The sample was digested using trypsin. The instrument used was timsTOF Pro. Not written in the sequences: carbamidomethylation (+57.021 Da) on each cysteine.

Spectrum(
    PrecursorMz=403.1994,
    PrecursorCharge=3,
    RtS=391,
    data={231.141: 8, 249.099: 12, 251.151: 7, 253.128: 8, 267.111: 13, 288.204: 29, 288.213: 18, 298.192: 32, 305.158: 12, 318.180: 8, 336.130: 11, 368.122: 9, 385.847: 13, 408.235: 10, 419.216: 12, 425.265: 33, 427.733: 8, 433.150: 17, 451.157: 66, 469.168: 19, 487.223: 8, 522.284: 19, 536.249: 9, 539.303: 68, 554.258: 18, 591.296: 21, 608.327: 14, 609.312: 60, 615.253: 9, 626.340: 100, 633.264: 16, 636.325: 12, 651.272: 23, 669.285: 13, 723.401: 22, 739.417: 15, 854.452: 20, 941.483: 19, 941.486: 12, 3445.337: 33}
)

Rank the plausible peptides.
EHSDLSNHLR (prob. 99%)

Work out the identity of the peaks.
249.10	b(2)-H2O
251.15	internal HL
267.11	b(2)
288.20	y(2)
305.16	y(5)-NH3++
336.13	b(3)-H2O
408.24	y(3)-NH3
419.22	y(7)-NH3++
425.27	y(3)
427.73	y(7)++
451.16	b(4)-H2O
469.17	b(4)
522.28	y(4)-NH3
539.30	y(4)
608.33	y(5)-H2O
609.31	y(5)-NH3
626.34	y(5)
651.27	b(6)-H2O
669.29	b(6)
739.42	y(6)
854.45	y(7)
941.48	y(8)

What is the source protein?
Uncharacterized protein (XAT740_LOCUS17889, A0A814NL93, Adineta ricciae), residues 330 to 339 (not unique: other genes encoding it, 1).